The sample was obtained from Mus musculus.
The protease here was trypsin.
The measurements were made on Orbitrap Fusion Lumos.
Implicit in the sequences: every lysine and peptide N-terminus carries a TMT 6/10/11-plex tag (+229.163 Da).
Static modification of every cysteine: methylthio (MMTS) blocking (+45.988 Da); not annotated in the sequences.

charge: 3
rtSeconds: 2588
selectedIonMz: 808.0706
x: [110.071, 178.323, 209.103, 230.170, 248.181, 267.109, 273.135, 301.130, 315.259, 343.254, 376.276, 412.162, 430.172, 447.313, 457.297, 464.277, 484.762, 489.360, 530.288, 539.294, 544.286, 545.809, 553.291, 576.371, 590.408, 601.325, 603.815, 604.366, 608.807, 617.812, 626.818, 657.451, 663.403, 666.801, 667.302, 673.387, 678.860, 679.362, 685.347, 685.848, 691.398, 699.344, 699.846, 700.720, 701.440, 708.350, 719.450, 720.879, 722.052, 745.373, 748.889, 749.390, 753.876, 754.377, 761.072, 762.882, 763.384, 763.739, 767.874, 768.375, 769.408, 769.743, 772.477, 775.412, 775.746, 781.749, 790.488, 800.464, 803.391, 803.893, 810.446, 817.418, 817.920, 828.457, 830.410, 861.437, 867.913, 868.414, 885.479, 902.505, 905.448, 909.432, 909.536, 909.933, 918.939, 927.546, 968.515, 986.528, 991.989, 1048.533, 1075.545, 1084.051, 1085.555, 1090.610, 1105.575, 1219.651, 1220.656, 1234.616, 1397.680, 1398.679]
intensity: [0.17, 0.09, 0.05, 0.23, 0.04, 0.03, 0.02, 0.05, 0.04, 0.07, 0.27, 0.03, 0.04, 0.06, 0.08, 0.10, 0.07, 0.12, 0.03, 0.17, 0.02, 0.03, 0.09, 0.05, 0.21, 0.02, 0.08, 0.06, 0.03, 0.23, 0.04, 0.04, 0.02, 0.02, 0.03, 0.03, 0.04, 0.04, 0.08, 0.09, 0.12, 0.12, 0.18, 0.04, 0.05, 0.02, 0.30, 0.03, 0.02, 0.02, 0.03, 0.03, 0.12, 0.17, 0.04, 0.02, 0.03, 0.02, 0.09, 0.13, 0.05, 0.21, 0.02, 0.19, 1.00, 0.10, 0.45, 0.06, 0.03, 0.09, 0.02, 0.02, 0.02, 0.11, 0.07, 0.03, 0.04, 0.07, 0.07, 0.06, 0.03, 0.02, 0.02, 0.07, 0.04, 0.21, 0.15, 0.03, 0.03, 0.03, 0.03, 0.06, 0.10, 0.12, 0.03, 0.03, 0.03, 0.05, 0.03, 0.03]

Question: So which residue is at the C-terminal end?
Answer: K, that is, lysine.

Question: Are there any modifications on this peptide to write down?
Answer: Yes. Reportable: phosphorylation on T7.

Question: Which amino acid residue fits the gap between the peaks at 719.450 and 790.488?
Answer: The gap comes to 71.038. The residue that fits is alanine (A), residue mass 71.037.

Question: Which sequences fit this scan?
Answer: LNFSHGT(ph)HEYHAETIK - 99%

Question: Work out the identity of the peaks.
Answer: 110.071 -> imm H, 209.103 -> internal HA, 230.170 -> intact tag, 267.109 -> internal HE, 273.135 -> internal YH-CO, 301.130 -> internal YH, 315.259 -> a(1), 343.254 -> b(1), 376.276 -> y(1), 412.162 -> internal HEY-H2O, 430.172 -> internal HEY, 457.297 -> b(2), 464.277 -> y(6) 2+, 484.762 -> b(7)-H3PO4 2+, 489.360 -> y(2), 545.809 -> y(7) 2+, 553.291 -> b(8)-H3PO4 2+, 576.371 -> a(3), 590.408 -> y(3), 601.325 -> y(8)-H2O 2+, 604.366 -> b(3), 617.812 -> b(9)-H3PO4 2+, 663.403 -> a(4), 666.801 -> b(9) 2+, 667.302 -> b(9) 2+ M+1, 673.387 -> b(4)-H2O, 678.860 -> y(9) 2+, 679.362 -> y(9) 2+ M+1, 691.398 -> b(4), 699.344 -> b(10)-H3PO4 2+, 699.846 -> b(10)-H3PO4 2+ M+1, 701.440 -> y(4)-H2O, 719.450 -> y(4), 748.889 -> y(11)-H3PO4 2+, 749.390 -> y(11)-H3PO4 2+ M+1, 767.874 -> b(11)-H3PO4 2+, 768.375 -> b(11)-H3PO4 2+ M+1, 772.477 -> y(5)-H2O, 775.412 -> precursor-H3PO4 3+, 790.488 -> y(5), 800.464 -> a(5), 803.391 -> b(12)-H3PO4 2+, 810.446 -> b(5)-H2O, 817.418 -> y(12)-H3PO4 2+, 817.920 -> y(12)-H3PO4 2+ M+1, 828.457 -> b(5), 867.913 -> b(13)-H3PO4 2+, 868.414 -> b(13)-H3PO4 2+ M+1, 885.479 -> b(6), 909.536 -> y(6)-H2O, 927.546 -> y(6), 968.515 -> b(7)-H3PO4, 1090.610 -> y(7), 1105.575 -> b(8)-H3PO4, 1219.651 -> y(8), 1220.656 -> y(8) M+1, 1234.616 -> b(9)-H3PO4, 1397.680 -> b(10)-H3PO4, 1398.679 -> b(10)-H3PO4 M+1

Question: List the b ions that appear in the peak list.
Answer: b1, b2, b3, b4, b5, b6 and b9.

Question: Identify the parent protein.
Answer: Pyruvate kinase PKM (Pkm, P52480), residues 74 to 89.

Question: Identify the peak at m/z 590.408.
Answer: m/z 590.408, ion y(3), the last 3 residues (TIK), charge 1+.